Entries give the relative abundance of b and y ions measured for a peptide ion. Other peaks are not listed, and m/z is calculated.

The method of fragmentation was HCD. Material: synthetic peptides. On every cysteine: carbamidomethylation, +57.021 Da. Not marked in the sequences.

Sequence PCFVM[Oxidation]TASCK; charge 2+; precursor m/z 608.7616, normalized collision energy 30
<147.113, 280> <y1>
<258.091, 1000> <b2>
<307.143, 260> <y2>
<394.175, 250> <y3>
<405.159, 340> <b3>
<465.213, 140> <y4>
<504.228, 140> <b4>
<560.235, 190> <y9^2>
<566.260, 290> <y5>
<651.263, 40> <b5>
<713.296, 270> <y6>
<812.364, 290> <y7>
<959.432, 790> <y8>
<1119.463, 380> <y9>

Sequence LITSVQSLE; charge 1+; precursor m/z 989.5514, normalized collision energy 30
<148.060, 355> <y1>
<227.175, 1000> <b2>
<261.145, 276> <y2>
<328.223, 566> <b3>
<415.255, 421> <b4>
<476.235, 566> <y4>
<514.324, 329> <b5>
<642.382, 224> <b6>
<729.414, 211> <b7>

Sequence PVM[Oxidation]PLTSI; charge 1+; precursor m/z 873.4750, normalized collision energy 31
<197.128, 270> <b2>
<320.182, 80> <y3>
<344.164, 1000> <b3>
<441.217, 70> <b4>
<530.318, 510> <y5>
<554.301, 140> <b5>
<655.348, 60> <b6>
<677.354, 80> <y6>